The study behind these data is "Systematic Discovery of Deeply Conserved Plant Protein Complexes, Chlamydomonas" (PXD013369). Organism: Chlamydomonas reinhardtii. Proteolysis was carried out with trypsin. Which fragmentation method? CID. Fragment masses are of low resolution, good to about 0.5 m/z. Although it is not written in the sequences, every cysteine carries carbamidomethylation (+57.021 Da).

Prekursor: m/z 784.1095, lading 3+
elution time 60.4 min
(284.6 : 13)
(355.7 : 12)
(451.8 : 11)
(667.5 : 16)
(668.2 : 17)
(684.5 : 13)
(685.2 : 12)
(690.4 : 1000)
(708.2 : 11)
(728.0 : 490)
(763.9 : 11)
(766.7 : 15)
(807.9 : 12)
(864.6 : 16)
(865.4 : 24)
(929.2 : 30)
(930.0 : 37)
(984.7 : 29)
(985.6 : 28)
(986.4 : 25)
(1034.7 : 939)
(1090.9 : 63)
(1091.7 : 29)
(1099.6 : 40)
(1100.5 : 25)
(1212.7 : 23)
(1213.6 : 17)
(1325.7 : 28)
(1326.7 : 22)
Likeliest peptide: AVLPIENSLGGSIHAVYDLLIR
Confidence in the match: 90%
PTMs: none | Molecular formula: C107H176N28O31 | Error: +0.4 ppm | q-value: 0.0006 | Taxon: Chlamydomonas reinhardtii | Residues the ladder does not order: A1-V2, L3-I5, E6-S12, H14-R22
Fragment annotation:
(284.6 : 13) unknown
(355.7 : 12) unknown
(451.8 : 11) unknown
(667.5 : 16) unknown
(668.2 : 17) unknown
(684.5 : 13) unknown
(685.2 : 12) unknown
(690.4 : 1000) unknown
(708.2 : 11) unknown
(728.0 : 490) unknown
(763.9 : 11) unknown
(766.7 : 15) unknown
(807.9 : 12) unknown
(864.6 : 16) unknown
(865.4 : 24) unknown
(929.2 : 30) y17(2+)
(930.0 : 37) unknown
(984.7 : 29) unknown
(985.6 : 28) unknown
(986.4 : 25) unknown
(1034.7 : 939) unknown
(1090.9 : 63) y20(2+)
(1091.7 : 29) unknown
(1099.6 : 40) y9
(1100.5 : 25) y9 M+1
(1212.7 : 23) y10
(1213.6 : 17) y10 M+1
(1325.7 : 28) unknown
(1326.7 : 22) unknown